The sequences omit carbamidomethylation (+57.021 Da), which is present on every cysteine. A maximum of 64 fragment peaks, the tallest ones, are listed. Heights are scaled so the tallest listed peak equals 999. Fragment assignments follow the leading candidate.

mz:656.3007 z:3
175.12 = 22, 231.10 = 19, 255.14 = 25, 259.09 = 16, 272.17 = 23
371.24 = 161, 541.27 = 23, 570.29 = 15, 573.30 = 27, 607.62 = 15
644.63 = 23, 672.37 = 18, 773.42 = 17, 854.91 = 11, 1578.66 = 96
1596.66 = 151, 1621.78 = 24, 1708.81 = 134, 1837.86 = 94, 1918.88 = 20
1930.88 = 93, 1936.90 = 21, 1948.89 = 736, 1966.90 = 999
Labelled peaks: -
Suggested sequence: no confident match
Observed mass: 1965.880 Da

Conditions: Species listed for the study: Pan troglodytes and Pongo pygmaeus. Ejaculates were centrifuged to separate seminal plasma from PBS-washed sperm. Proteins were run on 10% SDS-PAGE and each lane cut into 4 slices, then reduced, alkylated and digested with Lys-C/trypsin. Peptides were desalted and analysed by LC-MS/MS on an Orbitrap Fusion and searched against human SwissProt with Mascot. Conditions of this sample: material: seminal plasma. Digestion: trypsin. Instrument = Orbitrap Fusion.